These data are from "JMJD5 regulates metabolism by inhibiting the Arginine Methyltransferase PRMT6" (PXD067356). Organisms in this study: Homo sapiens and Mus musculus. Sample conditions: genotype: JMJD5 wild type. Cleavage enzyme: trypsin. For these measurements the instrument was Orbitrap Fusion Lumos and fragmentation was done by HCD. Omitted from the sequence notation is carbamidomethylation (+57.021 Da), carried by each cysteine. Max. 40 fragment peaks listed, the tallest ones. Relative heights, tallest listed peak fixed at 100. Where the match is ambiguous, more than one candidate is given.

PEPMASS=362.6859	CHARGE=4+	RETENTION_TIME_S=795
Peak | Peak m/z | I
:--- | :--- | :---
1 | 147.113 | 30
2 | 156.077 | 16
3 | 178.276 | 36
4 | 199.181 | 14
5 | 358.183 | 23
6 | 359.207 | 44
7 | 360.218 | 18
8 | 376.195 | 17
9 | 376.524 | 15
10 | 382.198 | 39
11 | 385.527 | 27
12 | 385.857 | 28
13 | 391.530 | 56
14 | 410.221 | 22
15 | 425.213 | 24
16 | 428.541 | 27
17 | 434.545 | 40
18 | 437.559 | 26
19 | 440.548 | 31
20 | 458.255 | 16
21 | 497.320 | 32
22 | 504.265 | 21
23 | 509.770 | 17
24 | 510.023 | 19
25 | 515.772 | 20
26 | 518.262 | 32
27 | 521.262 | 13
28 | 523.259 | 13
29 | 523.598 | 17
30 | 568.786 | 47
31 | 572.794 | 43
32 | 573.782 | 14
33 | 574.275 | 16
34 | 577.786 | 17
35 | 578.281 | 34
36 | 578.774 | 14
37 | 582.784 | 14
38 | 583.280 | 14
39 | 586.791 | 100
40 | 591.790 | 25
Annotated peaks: y1 +K (147.113), y10(3+) (437.559), b9(2+) (586.791), b9(3+) (391.530), b10(3+) +E (434.545), b9-H2O(2+) (577.786), b9-NH3(2+) (578.281), prec-H2O(4+) (358.183)
Leading candidate: HTRLFRCSNEK
Chance of being right: 70%
Measured neutral mass: 1446.714 Da